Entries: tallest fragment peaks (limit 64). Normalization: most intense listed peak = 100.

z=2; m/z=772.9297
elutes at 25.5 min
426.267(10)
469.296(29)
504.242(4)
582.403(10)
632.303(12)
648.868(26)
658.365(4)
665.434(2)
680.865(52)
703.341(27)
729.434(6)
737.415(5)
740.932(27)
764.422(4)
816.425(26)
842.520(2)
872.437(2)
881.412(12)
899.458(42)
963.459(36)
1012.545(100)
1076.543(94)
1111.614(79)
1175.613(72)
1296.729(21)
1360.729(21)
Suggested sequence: AIK(+57.02)VIM(+15.99)LAQEEAR
Conf.: highly likely, 90%
Calculated monoisotopic mass: 1543.8392 Da; Precursor error: +3.6 ppm; Matched intensity: 92%; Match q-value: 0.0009; Order taken from the database: E10-R13
Peak assignments: 1012.55 (y9-CH4SO) | 1076.54 (y9) | 1111.61 (y10-CH4SO) | 1175.61 (y10) | 680.87 (y11++) | 899.46 (y8-CH4SO) | 963.46 (y8) | 740.93 (precursor-CH4SO++) | 703.34 (y6) | 816.43 (y7) | 648.87 (y11-CH4SO++) | 1296.73 (y11-CH4SO) | 1360.73 (y11) | 632.30 (y5) | 582.40 (b5) | 729.43 (b6) | 737.42 (y12++) | 504.24 (y4) | 764.42 (precursor-NH3++) | 842.52 (b7) | 665.43 (b6-CH4SO)

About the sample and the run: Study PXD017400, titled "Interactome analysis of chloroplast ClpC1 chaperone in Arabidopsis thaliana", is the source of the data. The sample was sourced from Arabidopsis thaliana. Recorded for this sample: material: rosette leaf, StrepTactin affinity eluate. The peptides come from proteins digested with trypsin. Source instrument: Q Exactive.